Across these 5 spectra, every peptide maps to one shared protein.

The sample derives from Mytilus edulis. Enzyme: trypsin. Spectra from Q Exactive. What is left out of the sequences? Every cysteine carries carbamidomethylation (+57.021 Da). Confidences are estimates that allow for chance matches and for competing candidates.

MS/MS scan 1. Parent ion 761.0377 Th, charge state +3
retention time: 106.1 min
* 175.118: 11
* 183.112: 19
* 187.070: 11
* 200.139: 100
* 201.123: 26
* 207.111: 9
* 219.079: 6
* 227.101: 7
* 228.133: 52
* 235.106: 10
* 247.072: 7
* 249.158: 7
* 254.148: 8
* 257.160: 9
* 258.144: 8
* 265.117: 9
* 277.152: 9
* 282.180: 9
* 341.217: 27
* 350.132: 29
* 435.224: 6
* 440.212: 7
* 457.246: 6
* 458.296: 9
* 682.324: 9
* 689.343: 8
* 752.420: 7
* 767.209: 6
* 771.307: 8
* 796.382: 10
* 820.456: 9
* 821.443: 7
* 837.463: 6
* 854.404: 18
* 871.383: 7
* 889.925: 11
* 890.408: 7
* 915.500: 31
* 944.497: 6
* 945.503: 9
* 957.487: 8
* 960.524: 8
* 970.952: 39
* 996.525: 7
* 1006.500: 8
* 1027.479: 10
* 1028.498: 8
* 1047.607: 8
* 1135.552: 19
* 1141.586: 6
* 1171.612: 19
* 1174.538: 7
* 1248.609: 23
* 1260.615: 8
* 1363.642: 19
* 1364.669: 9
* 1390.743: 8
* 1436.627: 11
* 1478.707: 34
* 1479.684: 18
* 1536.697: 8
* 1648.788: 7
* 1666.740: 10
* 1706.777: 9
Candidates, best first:
1) NLIYADIDDIETRDEVMQK (99%)
Peak labels:
* 175.118: 11 "n/a"
* 183.112: 19 "n/a"
* 187.070: 11 "int(AD)"
* 200.139: 100 "a2"
* 201.123: 26 "n/a"
* 207.111: 9 "int(YA-CO)"
* 219.079: 6 "n/a"
* 227.101: 7 "n/a"
* 228.133: 52 "b2"
* 235.106: 10 "int(YA)"
* 247.072: 7 "n/a"
* 249.158: 7 "int(IY-CO)"
* 254.148: 8 "n/a"
* 257.160: 9 "y2-H2O"
* 258.144: 8 "y2-NH3"
* 265.117: 9 "n/a"
* 277.152: 9 "int(IY)"
* 282.180: 9 "n/a"
* 341.217: 27 "b3"
* 350.132: 29 "int(YAD)"
* 435.224: 6 "n/a"
* 440.212: 7 "n/a"
* 457.246: 6 "n/a"
* 458.296: 9 "n/a"
* 682.324: 9 "y11^2"
* 689.343: 8 "n/a"
* 752.420: 7 "n/a"
* 767.209: 6 "n/a"
* 771.307: 8 "n/a"
* 796.382: 10 "y13^2"
* 820.456: 9 "n/a"
* 821.443: 7 "n/a"
* 837.463: 6 "n/a"
* 854.404: 18 "n/a"
* 871.383: 7 "n/a"
* 889.925: 11 "n/a"
* 890.408: 7 "n/a"
* 915.500: 31 "n/a"
* 944.497: 6 "n/a"
* 945.503: 9 "n/a"
* 957.487: 8 "n/a"
* 960.524: 8 "n/a"
* 970.952: 39 "y16^2"
* 996.525: 7 "n/a"
* 1006.500: 8 "y8"
* 1027.479: 10 "y17^2"
* 1028.498: 8 "n/a"
* 1047.607: 8 "n/a"
* 1135.552: 19 "y9"
* 1141.586: 6 "n/a"
* 1171.612: 19 "n/a"
* 1174.538: 7 "n/a"
* 1248.609: 23 "y10"
* 1260.615: 8 "n/a"
* 1363.642: 19 "y11"
* 1364.669: 9 "n/a"
* 1390.743: 8 "n/a"
* 1436.627: 11 "n/a"
* 1478.707: 34 "y12"
* 1479.684: 18 "n/a"
* 1536.697: 8 "n/a"
* 1648.788: 7 "n/a"
* 1666.740: 10 "n/a"
* 1706.777: 9 "y14"

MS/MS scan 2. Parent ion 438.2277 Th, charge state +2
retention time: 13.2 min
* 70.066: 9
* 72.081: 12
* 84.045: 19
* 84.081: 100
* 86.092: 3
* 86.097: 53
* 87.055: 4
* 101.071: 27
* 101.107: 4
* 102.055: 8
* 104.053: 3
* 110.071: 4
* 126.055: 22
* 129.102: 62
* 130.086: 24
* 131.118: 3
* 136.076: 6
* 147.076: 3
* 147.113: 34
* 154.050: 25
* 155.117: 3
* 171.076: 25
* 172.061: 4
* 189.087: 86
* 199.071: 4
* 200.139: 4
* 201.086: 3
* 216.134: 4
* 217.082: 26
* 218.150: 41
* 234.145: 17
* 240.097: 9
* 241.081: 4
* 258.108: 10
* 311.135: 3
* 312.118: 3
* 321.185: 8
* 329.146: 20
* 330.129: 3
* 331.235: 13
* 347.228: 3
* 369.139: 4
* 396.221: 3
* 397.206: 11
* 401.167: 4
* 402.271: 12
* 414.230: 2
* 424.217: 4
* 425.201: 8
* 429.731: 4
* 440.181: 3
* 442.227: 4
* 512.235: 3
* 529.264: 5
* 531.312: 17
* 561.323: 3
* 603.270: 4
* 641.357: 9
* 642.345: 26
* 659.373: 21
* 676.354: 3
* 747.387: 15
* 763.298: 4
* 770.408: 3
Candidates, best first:
1) SEQEAIAK (99%)
Peak labels:
* 70.066: 9 "n/a"
* 72.081: 12 "n/a"
* 84.045: 19 "E-H2O immonium"
* 84.081: 100 "K-NH3 immonium"
* 86.092: 3 "n/a"
* 86.097: 53 "L/I immonium"
* 87.055: 4 "n/a"
* 101.071: 27 "Q immonium"
* 101.107: 4 "K immonium"
* 102.055: 8 "E immonium"
* 104.053: 3 "n/a"
* 110.071: 4 "n/a"
* 126.055: 22 "n/a"
* 129.102: 62 "y1-H2O"
* 130.086: 24 "y1-NH3"
* 131.118: 3 "n/a"
* 136.076: 6 "n/a"
* 147.076: 3 "n/a"
* 147.113: 34 "y1"
* 154.050: 25 "n/a"
* 155.117: 3 "n/a"
* 171.076: 25 "n/a"
* 172.061: 4 "n/a"
* 189.087: 86 "a2"
* 199.071: 4 "b2-H2O"
* 200.139: 4 "y2-H2O"
* 201.086: 3 "int(EA)"
* 216.134: 4 "n/a"
* 217.082: 26 "b2"
* 218.150: 41 "y2"
* 234.145: 17 "n/a"
* 240.097: 9 "int(EQ-H2O)"
* 241.081: 4 "n/a"
* 258.108: 10 "int(EQ)"
* 311.135: 3 "int(QEA-H2O)"
* 312.118: 3 "n/a"
* 321.185: 8 "y6-H2O^2"
* 329.146: 20 "int(QEA)"
* 330.129: 3 "n/a"
* 331.235: 13 "y3"
* 347.228: 3 "n/a"
* 369.139: 4 "n/a"
* 396.221: 3 "n/a"
* 397.206: 11 "n/a"
* 401.167: 4 "n/a"
* 402.271: 12 "y4"
* 414.230: 2 "n/a"
* 424.217: 4 "n/a"
* 425.201: 8 "n/a"
* 429.731: 4 "n/a"
* 440.181: 3 "n/a"
* 442.227: 4 "int(QEAI)"
* 512.235: 3 "n/a"
* 529.264: 5 "n/a"
* 531.312: 17 "y5"
* 561.323: 3 "n/a"
* 603.270: 4 "n/a"
* 641.357: 9 "y6-H2O"
* 642.345: 26 "y6-NH3"
* 659.373: 21 "y6"
* 676.354: 3 "n/a"
* 747.387: 15 "n/a"
* 763.298: 4 "n/a"
* 770.408: 3 "y7-H2O"

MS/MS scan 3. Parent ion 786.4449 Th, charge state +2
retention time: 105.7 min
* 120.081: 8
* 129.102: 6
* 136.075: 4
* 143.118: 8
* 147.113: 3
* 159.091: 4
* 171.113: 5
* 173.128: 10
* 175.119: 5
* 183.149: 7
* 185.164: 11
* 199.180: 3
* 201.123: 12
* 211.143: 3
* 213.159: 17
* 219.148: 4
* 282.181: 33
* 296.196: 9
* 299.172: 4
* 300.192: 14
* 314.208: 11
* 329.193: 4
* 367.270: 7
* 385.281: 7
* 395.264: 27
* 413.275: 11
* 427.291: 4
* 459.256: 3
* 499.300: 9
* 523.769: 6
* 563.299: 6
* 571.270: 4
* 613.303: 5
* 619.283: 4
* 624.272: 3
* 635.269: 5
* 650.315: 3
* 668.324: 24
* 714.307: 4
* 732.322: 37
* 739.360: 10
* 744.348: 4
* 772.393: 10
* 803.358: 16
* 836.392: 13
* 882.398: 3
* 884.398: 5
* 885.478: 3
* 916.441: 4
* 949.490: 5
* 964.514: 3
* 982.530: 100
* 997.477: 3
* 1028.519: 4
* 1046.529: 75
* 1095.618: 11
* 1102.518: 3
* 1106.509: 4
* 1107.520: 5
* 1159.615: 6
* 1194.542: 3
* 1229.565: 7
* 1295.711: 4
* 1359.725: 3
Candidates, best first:
1) VLSIIPIGTDQM[+15.9949]LR (99%)
Peak labels:
* 120.081: 8 "n/a"
* 129.102: 6 "n/a"
* 136.075: 4 "n/a"
* 143.118: 8 "n/a"
* 147.113: 3 "n/a"
* 159.091: 4 "n/a"
* 171.113: 5 "n/a"
* 173.128: 10 "n/a"
* 175.119: 5 "y1"
* 183.149: 7 "n/a"
* 185.164: 11 "a2"
* 199.180: 3 "n/a"
* 201.123: 12 "n/a"
* 211.143: 3 "n/a"
* 213.159: 17 "b2"
* 219.148: 4 "n/a"
* 282.181: 33 "b3-H2O"
* 296.196: 9 "int(LSI-H2O)"
* 299.172: 4 "n/a"
* 300.192: 14 "b3"
* 314.208: 11 "int(LSI)"
* 329.193: 4 "n/a"
* 367.270: 7 "n/a"
* 385.281: 7 "a4"
* 395.264: 27 "b4-H2O"
* 413.275: 11 "b4"
* 427.291: 4 "int(LSII)"
* 459.256: 3 "n/a"
* 499.300: 9 "y4-CH4SO"
* 523.769: 6 "y9^2"
* 563.299: 6 "y4"
* 571.270: 4 "n/a"
* 613.303: 5 "n/a"
* 619.283: 4 "n/a"
* 624.272: 3 "n/a"
* 635.269: 5 "n/a"
* 650.315: 3 "n/a"
* 668.324: 24 "n/a"
* 714.307: 4 "n/a"
* 732.322: 37 "n/a"
* 739.360: 10 "n/a"
* 744.348: 4 "n/a"
* 772.393: 10 "y7-CH4SO"
* 803.358: 16 "n/a"
* 836.392: 13 "y7"
* 882.398: 3 "n/a"
* 884.398: 5 "n/a"
* 885.478: 3 "y8-CH4SO"
* 916.441: 4 "n/a"
* 949.490: 5 "n/a"
* 964.514: 3 "n/a"
* 982.530: 100 "y9-CH4SO"
* 997.477: 3 "n/a"
* 1028.519: 4 "y9-H2O"
* 1046.529: 75 "y9"
* 1095.618: 11 "y10-CH4SO"
* 1102.518: 3 "n/a"
* 1106.509: 4 "n/a"
* 1107.520: 5 "n/a"
* 1159.615: 6 "y10"
* 1194.542: 3 "n/a"
* 1229.565: 7 "n/a"
* 1295.711: 4 "n/a"
* 1359.725: 3 "y12"
Probably mixed in: GILGQWIAPPDM[+15.9949]EK [z=2] - y1 147.113, b2 171.113, y5 635.269, y6 732.322, y7 803.358, y8 916.441, y9 1102.518

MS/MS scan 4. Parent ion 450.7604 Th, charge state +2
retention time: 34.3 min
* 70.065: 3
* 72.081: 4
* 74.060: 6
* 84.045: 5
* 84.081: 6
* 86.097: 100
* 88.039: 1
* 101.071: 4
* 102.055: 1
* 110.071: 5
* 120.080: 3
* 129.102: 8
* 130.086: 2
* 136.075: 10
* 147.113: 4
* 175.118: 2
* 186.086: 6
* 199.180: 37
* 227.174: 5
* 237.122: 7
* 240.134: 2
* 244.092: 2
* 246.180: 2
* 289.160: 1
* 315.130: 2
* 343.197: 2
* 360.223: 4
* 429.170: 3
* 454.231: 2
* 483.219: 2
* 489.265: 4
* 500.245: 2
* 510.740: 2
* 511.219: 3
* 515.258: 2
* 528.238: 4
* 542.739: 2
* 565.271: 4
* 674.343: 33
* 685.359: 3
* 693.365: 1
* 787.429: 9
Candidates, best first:
1) LLGQENVK (99%)
Peak labels:
* 70.065: 3 "n/a"
* 72.081: 4 "V immonium"
* 74.060: 6 "n/a"
* 84.045: 5 "E-H2O immonium"
* 84.081: 6 "K-NH3 immonium"
* 86.097: 100 "L/I immonium"
* 88.039: 1 "n/a"
* 101.071: 4 "Q immonium"
* 102.055: 1 "E immonium"
* 110.071: 5 "n/a"
* 120.080: 3 "n/a"
* 129.102: 8 "y1-H2O"
* 130.086: 2 "y1-NH3"
* 136.075: 10 "n/a"
* 147.113: 4 "y1"
* 175.118: 2 "n/a"
* 186.086: 6 "int(GQ)"
* 199.180: 37 "a2"
* 227.174: 5 "b2"
* 237.122: 7 "n/a"
* 240.134: 2 "n/a"
* 244.092: 2 "int(EN)"
* 246.180: 2 "y2"
* 289.160: 1 "n/a"
* 315.130: 2 "int(GQE)"
* 343.197: 2 "y3-NH3"
* 360.223: 4 "y3"
* 429.170: 3 "int(GQEN)"
* 454.231: 2 "n/a"
* 483.219: 2 "n/a"
* 489.265: 4 "y4"
* 500.245: 2 "n/a"
* 510.740: 2 "n/a"
* 511.219: 3 "n/a"
* 515.258: 2 "n/a"
* 528.238: 4 "n/a"
* 542.739: 2 "n/a"
* 565.271: 4 "n/a"
* 674.343: 33 "y6"
* 685.359: 3 "n/a"
* 693.365: 1 "n/a"
* 787.429: 9 "y7"

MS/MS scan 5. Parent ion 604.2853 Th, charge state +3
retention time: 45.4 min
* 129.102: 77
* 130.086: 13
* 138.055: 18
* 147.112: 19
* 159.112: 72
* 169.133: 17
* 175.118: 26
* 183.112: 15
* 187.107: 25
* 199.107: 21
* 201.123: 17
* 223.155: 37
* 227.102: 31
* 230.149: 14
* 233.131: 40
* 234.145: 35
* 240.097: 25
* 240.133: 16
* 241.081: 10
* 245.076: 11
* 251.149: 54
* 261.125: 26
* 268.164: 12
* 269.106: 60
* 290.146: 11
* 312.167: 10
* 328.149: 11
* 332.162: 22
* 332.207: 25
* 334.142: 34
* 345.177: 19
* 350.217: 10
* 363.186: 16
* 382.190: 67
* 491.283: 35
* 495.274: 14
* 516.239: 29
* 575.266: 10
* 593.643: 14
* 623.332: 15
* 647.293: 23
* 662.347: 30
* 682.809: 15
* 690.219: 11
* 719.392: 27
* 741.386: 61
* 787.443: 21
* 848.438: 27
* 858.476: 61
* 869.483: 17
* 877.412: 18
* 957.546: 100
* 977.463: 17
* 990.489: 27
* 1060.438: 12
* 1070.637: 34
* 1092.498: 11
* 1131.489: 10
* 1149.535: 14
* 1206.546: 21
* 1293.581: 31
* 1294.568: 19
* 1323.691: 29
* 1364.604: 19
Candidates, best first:
1) SVM[+15.9949]LASGGDEEDIKESK (99%)
Peak labels:
* 129.102: 77 "y1-H2O"
* 130.086: 13 "y1-NH3"
* 138.055: 18 "n/a"
* 147.112: 19 "y1"
* 159.112: 72 "a2"
* 169.133: 17 "n/a"
* 175.118: 26 "n/a"
* 183.112: 15 "n/a"
* 187.107: 25 "b2"
* 199.107: 21 "n/a"
* 201.123: 17 "n/a"
* 223.155: 37 "n/a"
* 227.102: 31 "n/a"
* 230.149: 14 "n/a"
* 233.131: 40 "n/a"
* 234.145: 35 "y2"
* 240.097: 25 "n/a"
* 240.133: 16 "n/a"
* 241.081: 10 "n/a"
* 245.076: 11 "n/a"
* 251.149: 54 "n/a"
* 261.125: 26 "n/a"
* 268.164: 12 "n/a"
* 269.106: 60 "n/a"
* 290.146: 11 "n/a"
* 312.167: 10 "n/a"
* 328.149: 11 "n/a"
* 332.162: 22 "int(M[+15.9949]LA)"
* 332.207: 25 "n/a"
* 334.142: 34 "b3"
* 345.177: 19 "y3-H2O"
* 350.217: 10 "n/a"
* 363.186: 16 "y3"
* 382.190: 67 "n/a"
* 491.283: 35 "y4"
* 495.274: 14 "n/a"
* 516.239: 29 "n/a"
* 575.266: 10 "y10^2"
* 593.643: 14 "n/a"
* 623.332: 15 "n/a"
* 647.293: 23 "y12^2"
* 662.347: 30 "n/a"
* 682.809: 15 "y13^2"
* 690.219: 11 "n/a"
* 719.392: 27 "y6"
* 741.386: 61 "n/a"
* 787.443: 21 "n/a"
* 848.438: 27 "y7"
* 858.476: 61 "n/a"
* 869.483: 17 "n/a"
* 877.412: 18 "n/a"
* 957.546: 100 "n/a"
* 977.463: 17 "n/a"
* 990.489: 27 "n/a"
* 1060.438: 12 "n/a"
* 1070.637: 34 "n/a"
* 1092.498: 11 "y9"
* 1131.489: 10 "n/a"
* 1149.535: 14 "y10"
* 1206.546: 21 "y11"
* 1293.581: 31 "y12"
* 1294.568: 19 "n/a"
* 1323.691: 29 "n/a"
* 1364.604: 19 "y13"

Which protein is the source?
Mitochondrial proton/calcium exchanger protein (MEDL_37658, A0A8S3T1Q3).

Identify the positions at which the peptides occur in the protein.
VLSIIPIGTDQMLR (296-309), SEQEAIAK (435-442), SVMLASGGDEEDIKESK (551-567), NLIYADIDDIETRDEVMQK (607-625), LLGQENVK (681-688).

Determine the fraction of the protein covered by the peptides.
In residues: 66 of 744, or 9%.